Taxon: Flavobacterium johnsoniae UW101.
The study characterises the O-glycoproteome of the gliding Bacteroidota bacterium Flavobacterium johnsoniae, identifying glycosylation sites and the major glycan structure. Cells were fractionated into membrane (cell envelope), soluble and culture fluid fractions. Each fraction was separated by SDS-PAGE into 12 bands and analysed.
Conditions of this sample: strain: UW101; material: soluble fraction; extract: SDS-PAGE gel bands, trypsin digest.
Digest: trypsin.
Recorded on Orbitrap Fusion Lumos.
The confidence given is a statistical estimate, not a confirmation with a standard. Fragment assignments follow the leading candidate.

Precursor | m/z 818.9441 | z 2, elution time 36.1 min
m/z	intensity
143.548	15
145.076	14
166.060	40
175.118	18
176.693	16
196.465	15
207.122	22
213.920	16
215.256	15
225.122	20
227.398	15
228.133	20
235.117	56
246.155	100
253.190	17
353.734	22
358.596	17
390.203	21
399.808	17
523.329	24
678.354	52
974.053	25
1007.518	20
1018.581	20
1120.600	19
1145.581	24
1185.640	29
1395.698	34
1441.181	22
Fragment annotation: y1 (175.118) | y2 (246.155) | y6 (678.354) | y9 (1007.518) | y10 (1120.600) | y13 (1395.698)
Possible peptides:
1. KLSSTLTLDFGIDAR, probability 0.90
Elemental formula: C72H121N19O24
Calculated mass: 1635.8832 Da
Share of listed intensity explained: 33%
Cleavages seen: 6 of 14
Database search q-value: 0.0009
Protein's organism: Flavobacterium johnsoniae
Residues the ladder does not order: K1-L2, S3-T5, T7-D9, F10-D13